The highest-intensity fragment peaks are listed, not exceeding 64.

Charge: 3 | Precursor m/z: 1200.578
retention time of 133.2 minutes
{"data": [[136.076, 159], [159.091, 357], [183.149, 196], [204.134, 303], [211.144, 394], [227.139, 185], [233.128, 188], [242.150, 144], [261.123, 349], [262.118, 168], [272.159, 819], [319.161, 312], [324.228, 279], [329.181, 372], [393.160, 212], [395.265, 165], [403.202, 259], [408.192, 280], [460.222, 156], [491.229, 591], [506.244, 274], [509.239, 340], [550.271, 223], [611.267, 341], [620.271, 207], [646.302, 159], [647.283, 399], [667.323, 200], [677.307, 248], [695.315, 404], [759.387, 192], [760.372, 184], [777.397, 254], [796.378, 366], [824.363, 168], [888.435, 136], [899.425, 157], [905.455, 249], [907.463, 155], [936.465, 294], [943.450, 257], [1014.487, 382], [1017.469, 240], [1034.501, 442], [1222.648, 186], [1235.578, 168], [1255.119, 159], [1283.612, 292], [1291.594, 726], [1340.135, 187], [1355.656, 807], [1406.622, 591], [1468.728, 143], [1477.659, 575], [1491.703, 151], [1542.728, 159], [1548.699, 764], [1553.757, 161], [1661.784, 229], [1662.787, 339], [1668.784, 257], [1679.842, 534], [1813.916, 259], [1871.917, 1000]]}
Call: SALMFNLQEPYFTWPLIAADGGYAFK[Carboxymethyl]YENGK (likely, 70%)
Neutral mass: 3598.712 Da
Peak labels:
136.08 → imm Y
159.09 → imm W
183.15 → int PL-CO
204.13 → y2+
211.14 → int PL
233.13 → int PY-CO
242.15 → int LQ
261.12 → int PY
262.12 → int FN
272.16 → b3+
324.23 → int PLI
393.16 → int MFN
395.27 → int PLIA
403.20 → b4+
408.19 → int PYF
506.24 → int LMFN
509.24 → int PYFT
550.27 → b5+
646.30 → y11++
647.28 → b6-NH3+
695.32 → int PYFTW
759.39 → b7-H2O+
760.37 → b7-NH3+
777.40 → b7+
796.38 → y6+
888.44 → b8-NH3+
905.46 → b8+
936.47 → y17++
943.45 → y7+
1014.49 → y8+
1017.47 → b9-NH3+
1034.50 → b9+
1283.61 → y22++
1291.59 → y11+
1406.62 → y12+
1468.73 → y25++
1477.66 → y13+
1542.73 → b13+
1548.70 → y14+
1661.78 → y15+
1662.79 → y15+ 13C
1871.92 → y17+

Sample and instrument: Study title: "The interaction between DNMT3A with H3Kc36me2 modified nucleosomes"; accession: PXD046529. The sample is from Homo sapiens. The sample: material: recombinant DNMT3A1 (1-427) in complex with H3Kc36me2 nucleosomes; treatment: EDC/sulfo-NHS cross-linking; extract: gel bands above DNMT3A1 1-427, tryptic digest. enzyme=trypsin. Mass spectrometer used: Orbitrap Fusion Lumos.